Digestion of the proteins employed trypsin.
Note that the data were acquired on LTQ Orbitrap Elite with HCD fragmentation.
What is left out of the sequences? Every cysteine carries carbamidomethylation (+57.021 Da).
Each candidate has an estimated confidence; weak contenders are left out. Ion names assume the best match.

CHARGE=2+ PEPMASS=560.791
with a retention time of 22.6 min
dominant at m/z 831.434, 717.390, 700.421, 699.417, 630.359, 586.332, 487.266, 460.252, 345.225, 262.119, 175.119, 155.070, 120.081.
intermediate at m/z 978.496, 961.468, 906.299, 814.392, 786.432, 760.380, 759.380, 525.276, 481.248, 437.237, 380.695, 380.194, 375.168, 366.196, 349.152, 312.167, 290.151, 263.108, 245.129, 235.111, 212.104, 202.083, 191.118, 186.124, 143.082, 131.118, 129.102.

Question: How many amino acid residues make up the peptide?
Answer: Length: 11 residues.

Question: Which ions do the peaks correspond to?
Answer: {"y1": 175.119, "y3": 345.225, "y4": 460.252, "y6": 630.359, "y7": 717.390, "y8": 831.434, "y9": 978.496, "y10 2+": 525.276, "b2": 143.082, "b3": 290.151, "y9-NH3": 961.468, "internal-NS": 202.083, "internal-FN": 262.119, "internal-FNS": 349.152, "immonium F": 120.081}

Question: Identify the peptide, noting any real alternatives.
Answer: AAFNSAVN[+0.9840]AVR
How sure: 99%

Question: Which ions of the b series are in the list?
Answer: b2 and b3.

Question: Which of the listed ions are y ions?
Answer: y1, y3, y4, y6, y7, y8, y9 and y10.

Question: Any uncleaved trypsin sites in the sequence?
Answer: Count: 0.

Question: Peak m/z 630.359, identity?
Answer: The m/z 630.359 peak is y6, meaning the last 6 residues (AVNAVR), charge 1+.